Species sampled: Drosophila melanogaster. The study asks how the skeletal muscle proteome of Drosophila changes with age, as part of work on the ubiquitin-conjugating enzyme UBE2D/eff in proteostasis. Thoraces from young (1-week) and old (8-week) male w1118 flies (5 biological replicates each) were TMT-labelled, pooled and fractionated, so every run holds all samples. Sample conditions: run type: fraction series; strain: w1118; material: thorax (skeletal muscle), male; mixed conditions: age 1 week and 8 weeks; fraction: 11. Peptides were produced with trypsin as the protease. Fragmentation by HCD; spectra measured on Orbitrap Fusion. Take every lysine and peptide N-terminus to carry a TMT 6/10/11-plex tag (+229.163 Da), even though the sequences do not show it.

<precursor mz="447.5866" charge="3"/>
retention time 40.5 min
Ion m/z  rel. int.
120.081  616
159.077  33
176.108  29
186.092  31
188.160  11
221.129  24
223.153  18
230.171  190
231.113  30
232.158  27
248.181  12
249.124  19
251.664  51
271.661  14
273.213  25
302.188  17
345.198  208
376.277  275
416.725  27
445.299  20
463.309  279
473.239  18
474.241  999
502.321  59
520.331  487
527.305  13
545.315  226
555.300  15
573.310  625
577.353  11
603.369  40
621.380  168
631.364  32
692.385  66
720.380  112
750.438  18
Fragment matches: y1 +K (376.28), y2 +S (463.31), y2^2+ (232.16), y3 +G (520.33), y4 +T (621.38), b1 +D (345.20), b2 +E (474.24), b3 +V (573.31), b4 +F (720.38), y2-H2O (445.30), y2-H2O^2+ (223.15), y3-H2O (502.32), y3-H2O^2+ (251.66), y4-H2O (603.37), y4-H2O^2+ (302.19), y5-H2O (750.44), b3-H2O (555.30), a3 (545.32), a4 (692.39), int TG (159.08), int FT-CO (221.13), int FT-H2O (231.11), int FT (249.12), immonium F (120.08), whole tag (230.17)
Match: DEVFTGSK
Confidence: 99%
PTMs: only the fixed ones
Chemical formula: C54[13C]8H99N11[15N]2O19
Monoisotopic mass: 1339.7389 Da
Precursor mass error: -0.7 ppm
Share of listed intensity explained: 95%
Bond coverage: 7 of 7
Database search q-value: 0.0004
Neutral mass: 1339.738 Da